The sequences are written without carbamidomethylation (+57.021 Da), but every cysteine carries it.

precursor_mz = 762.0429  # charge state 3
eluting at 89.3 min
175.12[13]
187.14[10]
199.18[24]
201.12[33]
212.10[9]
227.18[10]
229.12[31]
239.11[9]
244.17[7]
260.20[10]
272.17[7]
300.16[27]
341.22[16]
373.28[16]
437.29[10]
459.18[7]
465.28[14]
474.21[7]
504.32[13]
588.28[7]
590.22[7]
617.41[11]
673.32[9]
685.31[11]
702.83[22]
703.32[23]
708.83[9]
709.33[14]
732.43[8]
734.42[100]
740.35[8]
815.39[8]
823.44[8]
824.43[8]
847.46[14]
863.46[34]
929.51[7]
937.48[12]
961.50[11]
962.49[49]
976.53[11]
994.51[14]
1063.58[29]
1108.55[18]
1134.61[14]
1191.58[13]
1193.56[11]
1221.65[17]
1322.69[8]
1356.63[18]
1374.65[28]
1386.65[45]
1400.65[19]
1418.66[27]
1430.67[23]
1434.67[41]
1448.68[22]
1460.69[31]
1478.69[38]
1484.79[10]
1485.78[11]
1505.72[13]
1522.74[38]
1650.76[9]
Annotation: none made
Candidate: unassigned
Precursor neutral mass: 2283.107 Da

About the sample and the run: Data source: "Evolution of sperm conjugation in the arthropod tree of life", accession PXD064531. Sample conditions: organism: Lepyronia quadrangularis; material: spermatostyles (pooled from several males); extract: SDS-PAGE gel slice, in-gel tryptic digest; fraction: gel slice 3. The sample was digested using trypsin. The instrument in this experiment was Orbitrap Fusion Lumos.